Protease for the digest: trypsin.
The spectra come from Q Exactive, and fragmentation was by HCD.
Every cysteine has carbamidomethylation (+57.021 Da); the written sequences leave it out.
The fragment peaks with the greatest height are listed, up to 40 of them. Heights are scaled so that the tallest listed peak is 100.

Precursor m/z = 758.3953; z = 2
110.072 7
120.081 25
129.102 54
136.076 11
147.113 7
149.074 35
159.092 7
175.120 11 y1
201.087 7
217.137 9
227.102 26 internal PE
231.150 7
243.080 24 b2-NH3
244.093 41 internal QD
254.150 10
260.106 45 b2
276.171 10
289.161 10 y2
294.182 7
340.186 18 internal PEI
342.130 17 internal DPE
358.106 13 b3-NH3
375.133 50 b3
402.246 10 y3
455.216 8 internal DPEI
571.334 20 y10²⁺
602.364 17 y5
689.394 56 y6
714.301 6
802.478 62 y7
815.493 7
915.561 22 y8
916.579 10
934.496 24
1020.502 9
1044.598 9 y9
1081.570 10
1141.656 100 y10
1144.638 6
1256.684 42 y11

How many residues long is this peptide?
A total of 13 residues.

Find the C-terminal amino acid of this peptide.
Arginine (R).

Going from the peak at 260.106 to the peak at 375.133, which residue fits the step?
For a gap of 115.027, the match is aspartate (D), with residue mass 115.027.

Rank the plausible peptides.
MQDPEILSSIINR
ID confidence: high, 99%